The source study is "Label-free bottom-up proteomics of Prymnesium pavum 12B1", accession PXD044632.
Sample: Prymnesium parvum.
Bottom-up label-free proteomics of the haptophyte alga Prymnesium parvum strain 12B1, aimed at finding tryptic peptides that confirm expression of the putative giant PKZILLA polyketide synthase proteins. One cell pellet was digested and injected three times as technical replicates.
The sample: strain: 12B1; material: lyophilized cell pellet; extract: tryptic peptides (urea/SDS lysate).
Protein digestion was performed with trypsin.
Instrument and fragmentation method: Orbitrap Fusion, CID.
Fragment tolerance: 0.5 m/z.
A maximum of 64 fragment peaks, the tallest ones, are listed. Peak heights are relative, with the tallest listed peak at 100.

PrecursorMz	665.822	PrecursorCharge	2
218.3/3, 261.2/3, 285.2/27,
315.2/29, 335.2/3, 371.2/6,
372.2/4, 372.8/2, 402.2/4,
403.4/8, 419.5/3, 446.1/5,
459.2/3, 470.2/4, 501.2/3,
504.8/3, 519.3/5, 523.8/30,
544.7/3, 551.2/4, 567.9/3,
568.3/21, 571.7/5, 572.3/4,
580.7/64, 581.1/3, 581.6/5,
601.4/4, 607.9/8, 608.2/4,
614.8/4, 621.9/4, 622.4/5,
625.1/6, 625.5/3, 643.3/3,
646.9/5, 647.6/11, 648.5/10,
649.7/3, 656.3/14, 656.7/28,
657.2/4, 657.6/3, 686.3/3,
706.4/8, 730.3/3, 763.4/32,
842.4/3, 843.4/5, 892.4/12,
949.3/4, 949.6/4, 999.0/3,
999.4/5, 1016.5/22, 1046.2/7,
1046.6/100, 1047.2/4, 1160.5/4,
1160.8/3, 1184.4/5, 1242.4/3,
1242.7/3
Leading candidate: VANPGEGPYMPAK
Match confidence: 0.99
Not ruled out: none
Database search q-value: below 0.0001 | Measured neutral mass: 1329.629 Da | Order not shown by the fragments: V1-A2, P8-M10, A12-K13
Matched peaks:
y2: 218.3
b3: 285.2
y3: 315.2
y10++: 523.8
b6-NH3: 551.2
b6: 568.3
y11++: 580.7
b7-NH3: 608.2
prec-H2O++: 656.7
y6: 706.4
y7: 763.4
y8: 892.4
y9: 949.6
b10-NH3: 999.4
b10: 1016.5
y10: 1046.6
y11: 1160.5